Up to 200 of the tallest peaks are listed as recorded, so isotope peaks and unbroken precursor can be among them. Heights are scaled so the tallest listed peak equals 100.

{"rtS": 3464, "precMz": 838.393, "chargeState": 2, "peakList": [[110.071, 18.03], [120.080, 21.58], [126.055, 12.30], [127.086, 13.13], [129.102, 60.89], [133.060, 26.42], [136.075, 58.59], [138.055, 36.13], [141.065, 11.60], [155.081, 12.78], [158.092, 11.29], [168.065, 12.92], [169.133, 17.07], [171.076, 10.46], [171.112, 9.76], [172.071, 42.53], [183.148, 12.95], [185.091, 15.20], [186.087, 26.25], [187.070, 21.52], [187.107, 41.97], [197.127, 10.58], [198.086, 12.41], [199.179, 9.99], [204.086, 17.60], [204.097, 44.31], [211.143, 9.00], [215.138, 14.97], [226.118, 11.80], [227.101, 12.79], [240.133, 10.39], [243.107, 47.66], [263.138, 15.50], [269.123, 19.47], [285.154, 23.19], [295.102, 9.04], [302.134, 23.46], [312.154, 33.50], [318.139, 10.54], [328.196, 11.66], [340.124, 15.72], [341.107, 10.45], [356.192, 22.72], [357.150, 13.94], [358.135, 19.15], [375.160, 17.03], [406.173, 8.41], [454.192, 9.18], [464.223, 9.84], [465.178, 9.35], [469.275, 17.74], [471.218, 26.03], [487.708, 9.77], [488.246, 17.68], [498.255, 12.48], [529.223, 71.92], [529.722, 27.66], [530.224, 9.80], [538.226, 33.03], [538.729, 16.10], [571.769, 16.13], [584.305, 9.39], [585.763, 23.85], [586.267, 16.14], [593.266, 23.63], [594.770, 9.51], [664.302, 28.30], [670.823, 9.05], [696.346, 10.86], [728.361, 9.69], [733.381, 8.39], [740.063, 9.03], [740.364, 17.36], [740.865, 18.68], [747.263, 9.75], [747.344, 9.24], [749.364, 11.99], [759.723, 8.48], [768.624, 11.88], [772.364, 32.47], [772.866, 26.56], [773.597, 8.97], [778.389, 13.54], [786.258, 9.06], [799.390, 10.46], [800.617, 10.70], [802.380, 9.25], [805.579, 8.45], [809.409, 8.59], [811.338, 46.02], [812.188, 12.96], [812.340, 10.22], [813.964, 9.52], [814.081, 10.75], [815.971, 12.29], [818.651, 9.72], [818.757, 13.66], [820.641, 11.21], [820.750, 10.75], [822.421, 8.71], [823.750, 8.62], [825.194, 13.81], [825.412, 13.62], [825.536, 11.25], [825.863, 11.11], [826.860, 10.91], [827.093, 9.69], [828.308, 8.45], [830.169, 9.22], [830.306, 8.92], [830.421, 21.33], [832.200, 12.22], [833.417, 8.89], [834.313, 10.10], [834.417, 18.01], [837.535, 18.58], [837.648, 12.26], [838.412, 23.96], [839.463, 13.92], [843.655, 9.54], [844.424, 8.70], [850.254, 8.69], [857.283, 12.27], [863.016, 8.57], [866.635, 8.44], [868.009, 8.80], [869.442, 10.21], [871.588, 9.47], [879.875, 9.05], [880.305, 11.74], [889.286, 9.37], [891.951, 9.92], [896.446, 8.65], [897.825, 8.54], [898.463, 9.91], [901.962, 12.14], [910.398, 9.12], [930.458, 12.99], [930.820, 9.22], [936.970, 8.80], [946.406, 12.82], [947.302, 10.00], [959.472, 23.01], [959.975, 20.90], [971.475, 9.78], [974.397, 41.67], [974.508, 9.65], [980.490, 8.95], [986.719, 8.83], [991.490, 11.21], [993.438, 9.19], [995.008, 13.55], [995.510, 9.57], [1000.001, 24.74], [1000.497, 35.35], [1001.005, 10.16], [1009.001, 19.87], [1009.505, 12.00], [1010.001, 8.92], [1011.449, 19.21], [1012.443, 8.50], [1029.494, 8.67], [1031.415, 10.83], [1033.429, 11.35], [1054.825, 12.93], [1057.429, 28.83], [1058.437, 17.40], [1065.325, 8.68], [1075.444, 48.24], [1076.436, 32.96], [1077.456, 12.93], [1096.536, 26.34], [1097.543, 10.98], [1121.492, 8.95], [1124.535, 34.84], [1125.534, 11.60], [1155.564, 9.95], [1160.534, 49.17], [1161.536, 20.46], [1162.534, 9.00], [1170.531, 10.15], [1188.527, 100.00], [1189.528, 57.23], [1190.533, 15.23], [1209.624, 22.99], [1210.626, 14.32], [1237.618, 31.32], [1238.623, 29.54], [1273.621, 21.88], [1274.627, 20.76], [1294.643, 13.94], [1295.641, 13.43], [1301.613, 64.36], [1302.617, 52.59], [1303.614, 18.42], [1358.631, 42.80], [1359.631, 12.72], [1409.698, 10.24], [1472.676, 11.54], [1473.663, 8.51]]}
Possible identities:
1) SRGYEAM[Oxidation]YTLLGNAN 99%
Mods: oxidation on M7 | Calculated monoisotopic mass: 1674.7672 Da | From protein: Macrophage mannose receptor 1 (MRC1, P22897) | Location: 150-164 | Species: Homo sapiens | Order taken from the database: S1-Y4
What each peak is: 133.060 -> y1, 204.097 -> y2, 318.139 -> y3, 375.160 -> y4, 488.246 -> y5, 464.223 -> b4, 593.266 -> b5, 664.302 -> b6, 811.338 -> b7, 406.173 -> b7++, 974.397 -> b8, 487.708 -> b8++, 1075.444 -> b9, 538.226 -> b9++, 1188.527 -> b10, 594.770 -> b10++, 1301.613 -> b11, 1358.631 -> b12, 1472.676 -> b13, 772.364 -> b14++, 186.087 -> y2-H2O, 187.070 -> y2-NH3, 357.150 -> y4-H2O, 358.135 -> y4-NH3, 471.218 -> y5-NH3, 584.305 -> y6-NH3, 910.398 -> b8-CH4SO, 1011.449 -> b9-CH4SO, 1057.429 -> b9-H2O, 529.223 -> b9-H2O++, 1124.535 -> b10-CH4SO, 585.763 -> b10-H2O++, 1237.618 -> b11-CH4SO, 1294.643 -> b12-CH4SO, 946.406 -> a8, 1160.534 -> a10, 1273.621 -> a11, 243.107 -> int(GNA), 285.154 -> int(LGN), 356.192 -> int(LGNA), 136.075 -> Imm-Y, 529.722 -> b9-H2O++ iso1, 530.224 -> b9-H2O++ iso2, 538.729 -> b9++ iso1, 586.267 -> b10-H2O++ iso1, 772.866 -> b14++ iso1, 812.340 -> b7 iso1, 1058.437 -> b9-H2O iso1, 1125.534 -> b10-CH4SO iso1, 1161.536 -> a10 iso1, 1162.534 -> a10 iso2, 1189.528 -> b10 iso1, 1190.533 -> b10 iso2, 1238.623 -> b11-CH4SO iso1, 1274.627 -> a11 iso1, 1295.641 -> b12-CH4SO iso1, 1302.617 -> b11 iso1, 1303.614 -> b11 iso2, 1359.631 -> b12 iso1

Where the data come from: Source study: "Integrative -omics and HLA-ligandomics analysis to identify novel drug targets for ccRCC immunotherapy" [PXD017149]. Sample source (organism): Homo sapiens. Experimental condition: material: tumor tissue; clinical group: clear cell renal cell carcinoma; extract: HLA class II peptides (Tü39 and L243 immunoprecipitation). Prep note: protease digestion skipped. Setup: LTQ Orbitrap, HCD.